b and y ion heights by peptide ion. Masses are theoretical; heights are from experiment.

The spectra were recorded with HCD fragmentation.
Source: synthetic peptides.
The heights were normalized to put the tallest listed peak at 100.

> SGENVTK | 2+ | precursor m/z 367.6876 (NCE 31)
145.061 = 56 <b2>
147.113 = 46 <y1>
248.160 = 100 <y2>
274.103 = 5 <b3>
347.229 = 23 <y3>
388.146 = 5 <b4>
461.272 = 45 <y4>
487.215 = 3 <b5>
590.314 = 35 <y5>
647.336 = 71 <y6>

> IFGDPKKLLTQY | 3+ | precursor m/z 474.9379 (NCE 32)
182.081 = 41 <y1>
261.160 = 46 <b2>
310.140 = 13 <y2>
318.181 = 11 <b3>
411.187 = 9 <y3>
433.208 = 27 <b4>
447.276 = 3 <y7 2+>
450.271 = 2 <b8 2+>
495.803 = 100 <y8 2+>
524.271 = 1 <y4>
553.316 = 2 <y9 2+>
581.827 = 13 <y10 2+>
621.366 = 2 <b11 2+>
637.356 = 2 <y5>
655.361 = 48 <y11 2+>
765.451 = 18 <y6>
786.451 = 6 <b7>
893.545 = 13 <y7>
899.535 = 11 <b8>
990.598 = 8 <y8>

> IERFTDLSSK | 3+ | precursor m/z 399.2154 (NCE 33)
147.113 = 100 <y1>
200.121 = 2 <b3 2+>
217.634 = 2 <y4 2+>
234.145 = 95 <y2>
243.134 = 9 <b2>
321.177 = 88 <y3>
381.693 = 4 <b6 2+>
399.235 = 24 <b3>
434.261 = 51 <y4>
477.256 = 24 <y8 2+>
541.777 = 95 <y9 2+>
546.303 = 6 <b4>
549.288 = 21 <y5>
647.351 = 4 <b5>
762.378 = 86 <b6>
797.404 = 6 <y7>
875.462 = 2 <b7>